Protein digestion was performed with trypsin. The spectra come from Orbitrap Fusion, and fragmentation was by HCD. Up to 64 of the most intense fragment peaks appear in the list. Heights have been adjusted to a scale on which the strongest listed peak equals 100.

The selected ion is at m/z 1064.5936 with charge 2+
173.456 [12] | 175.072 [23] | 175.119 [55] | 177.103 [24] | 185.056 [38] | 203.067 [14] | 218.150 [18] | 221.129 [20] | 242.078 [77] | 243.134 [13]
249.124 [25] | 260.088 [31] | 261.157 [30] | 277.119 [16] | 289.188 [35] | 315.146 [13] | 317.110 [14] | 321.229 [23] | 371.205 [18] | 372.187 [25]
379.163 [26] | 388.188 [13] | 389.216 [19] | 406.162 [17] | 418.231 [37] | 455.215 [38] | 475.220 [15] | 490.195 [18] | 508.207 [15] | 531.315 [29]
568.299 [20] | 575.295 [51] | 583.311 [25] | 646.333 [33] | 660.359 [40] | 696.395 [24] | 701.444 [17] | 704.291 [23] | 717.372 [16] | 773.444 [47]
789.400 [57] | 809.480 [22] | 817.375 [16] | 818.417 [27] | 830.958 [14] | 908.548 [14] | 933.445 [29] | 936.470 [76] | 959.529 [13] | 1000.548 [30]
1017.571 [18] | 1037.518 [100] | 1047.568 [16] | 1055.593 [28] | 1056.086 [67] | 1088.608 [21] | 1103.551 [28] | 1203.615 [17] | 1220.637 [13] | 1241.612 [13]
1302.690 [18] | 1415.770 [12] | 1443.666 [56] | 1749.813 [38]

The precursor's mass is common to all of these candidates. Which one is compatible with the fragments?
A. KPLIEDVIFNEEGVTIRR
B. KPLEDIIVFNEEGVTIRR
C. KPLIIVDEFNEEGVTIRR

It's B: KPLEDIIVFNEEGVTIRR. Matched b and y fragment ions: 8 for A, 12 for B and 7 for C.

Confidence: firm, 99%
Peaks accounted for: 175.12 y1+, 321.23 b3-H2O+, 455.22 int(PLED), 568.30 int(PLEDI), 583.31 b5+, 660.36 y11++, 696.40 b6+, 701.44 y6+, 773.44 y13++, 809.48 b7+, 830.96 y14++, 908.55 b8+, 959.53 y8+, 1000.55 y17++, 1056.09 p-NH3++, 1203.62 y10-NH3+, 1220.64 y10+, 1302.69 y11-NH3+, 1415.77 y12-NH3+